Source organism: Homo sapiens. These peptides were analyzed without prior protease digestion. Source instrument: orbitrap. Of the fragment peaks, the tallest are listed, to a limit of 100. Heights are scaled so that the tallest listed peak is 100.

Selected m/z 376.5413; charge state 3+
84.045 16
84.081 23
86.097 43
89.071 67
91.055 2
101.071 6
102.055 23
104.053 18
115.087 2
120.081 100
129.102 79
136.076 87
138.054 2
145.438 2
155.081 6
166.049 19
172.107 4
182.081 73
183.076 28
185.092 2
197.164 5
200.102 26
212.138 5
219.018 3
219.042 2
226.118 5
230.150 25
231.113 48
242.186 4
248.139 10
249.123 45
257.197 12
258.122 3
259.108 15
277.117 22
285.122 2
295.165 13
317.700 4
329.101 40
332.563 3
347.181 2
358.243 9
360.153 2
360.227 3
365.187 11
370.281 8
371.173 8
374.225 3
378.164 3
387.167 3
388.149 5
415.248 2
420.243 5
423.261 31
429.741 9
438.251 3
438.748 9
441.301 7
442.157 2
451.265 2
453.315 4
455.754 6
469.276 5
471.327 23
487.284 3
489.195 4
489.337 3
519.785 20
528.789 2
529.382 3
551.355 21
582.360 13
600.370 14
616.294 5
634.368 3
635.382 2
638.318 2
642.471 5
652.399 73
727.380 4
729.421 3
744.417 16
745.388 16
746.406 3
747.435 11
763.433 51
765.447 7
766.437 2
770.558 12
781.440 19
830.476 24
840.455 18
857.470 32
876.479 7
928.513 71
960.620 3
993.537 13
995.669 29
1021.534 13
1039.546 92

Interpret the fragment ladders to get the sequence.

At charge 3+, a precursor m/z of 376.5413 gives a neutral mass of 1126.602 Da.

The y series goes from the C-terminus, and its starting value is water plus a proton (19.018):
y1 182.081: +163.063 = Y
y2 295.165: +113.084 = L/I
y3 423.261: +128.096 = K
y4 551.355: +128.094 = K
y5 652.399: +101.044 = T
y6 781.440: +129.041 = E
y7 928.513: +147.073 = F
MH+ exceeds the last y ion by 199.10, corresponding to maybe A + Q; order not shown

Sequence with mass gaps: <199.10>FETKKLY. Any L could be I.

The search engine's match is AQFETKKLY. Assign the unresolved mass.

The gap of 199.10 is AQ, calculated 199.096.
The peptide's calculated mass is 1126.602 Da.

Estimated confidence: almost certain, 99%
Fragment ions: 84.045 E-H2O immonium; 84.081 K-NH3 immonium; 86.097 L/I immonium; 101.071 Q immonium; 102.055 E immonium; 120.081 F immonium; 136.076 Y immonium; 172.107 a2+; 182.081 y1+; 183.076 b2-NH3+; 200.102 b2+; 212.138 internal TK-H2O; 230.150 internal TK; 242.186 internal KL; 249.123 internal FE-CO; 257.197 internal KK; 259.108 internal FE-H2O; 277.117 internal FE; 295.165 y2+; 317.700 y5-H2O++; 358.243 internal TKK; 360.153 internal FET-H2O; 370.281 internal KKL; 378.164 internal FET; 423.261 y3+; 455.754 y7-H2O++; 471.327 internal TKKL; 487.284 internal ETKK; 519.785 y8-H2O++; 528.789 y8++; 551.355 y4+; 635.382 y5-NH3+; 652.399 y5+; 763.433 y6-H2O+; 781.440 y6+; 928.513 y7+; 1039.546 y8-NH3+